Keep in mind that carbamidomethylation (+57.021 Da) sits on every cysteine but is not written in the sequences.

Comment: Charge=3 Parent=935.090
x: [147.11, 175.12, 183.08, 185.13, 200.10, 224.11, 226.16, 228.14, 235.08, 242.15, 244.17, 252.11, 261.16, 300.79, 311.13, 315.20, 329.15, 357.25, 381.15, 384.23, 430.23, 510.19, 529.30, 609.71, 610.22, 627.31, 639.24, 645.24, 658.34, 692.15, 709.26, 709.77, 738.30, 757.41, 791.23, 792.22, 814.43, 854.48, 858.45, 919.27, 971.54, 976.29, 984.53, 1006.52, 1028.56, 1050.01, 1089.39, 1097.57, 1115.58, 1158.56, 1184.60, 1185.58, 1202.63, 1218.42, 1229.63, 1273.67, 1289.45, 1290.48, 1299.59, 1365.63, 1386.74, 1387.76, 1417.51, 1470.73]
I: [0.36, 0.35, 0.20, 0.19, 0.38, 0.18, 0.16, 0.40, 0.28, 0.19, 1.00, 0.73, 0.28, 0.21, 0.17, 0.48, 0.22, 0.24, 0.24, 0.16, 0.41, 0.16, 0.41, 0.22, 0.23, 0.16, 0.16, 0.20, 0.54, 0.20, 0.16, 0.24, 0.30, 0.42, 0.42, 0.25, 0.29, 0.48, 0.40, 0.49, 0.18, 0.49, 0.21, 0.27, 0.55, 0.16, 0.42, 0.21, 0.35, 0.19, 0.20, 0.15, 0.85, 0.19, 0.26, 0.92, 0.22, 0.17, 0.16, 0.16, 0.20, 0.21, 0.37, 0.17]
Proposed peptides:
- NHEEEVQGLEAQIASSGLTVEVDAPK plus an iron(III) ion in place of three protons (+52.911 Da), site not determined (prob. 90%)
Protein match: Keratin, type I cytoskeletal 18 (Krt18, Q5BJY9); Species: Rattus norvegicus; Observed mass: 2802.248 Da
Fragment ions: 147.11 -> y1, 185.13 -> int(IA), 200.10 -> int(AQ), 224.11 -> a2, 226.16 -> y2-H2O, 228.14 -> int(VQ), 235.08 -> b2-NH3, 242.15 -> int(QI), 244.17 -> y2, 252.11 -> b2, 311.13 -> int(EAQ-H2O), 315.20 -> y3, 329.15 -> int(EAQ), 381.15 -> b3, 384.23 -> int(AQIA), 430.23 -> y4, 510.19 -> b4, 529.30 -> y5, 609.71 -> b10++, 645.24 -> b11++, 658.34 -> y6, 692.15 -> b5, 709.26 -> b12++, 709.77 -> b12++ isotope, 757.41 -> y7, 791.23 -> b6, 858.45 -> y8, 919.27 -> b7, 971.54 -> y9, 976.29 -> b8, 1028.56 -> y10, 1089.39 -> b9, 1097.57 -> y11-H2O, 1115.58 -> y11, 1184.60 -> y12-H2O, 1185.58 -> y12-NH3, 1202.63 -> y12, 1218.42 -> b10, 1273.67 -> y13, 1289.45 -> b11, 1386.74 -> y14, 1417.51 -> b12

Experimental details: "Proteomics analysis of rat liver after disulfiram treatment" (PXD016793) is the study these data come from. The material is from Rattus norvegicus. Sample details: strain: Sprague-Dawley; material: liver; treatment: disulfiram; dose: 100 mg/kg body weight; medium: standard diet; time: 12 weeks. Enzyme: trypsin. Data were collected with HCD fragmentation on Q Exactive.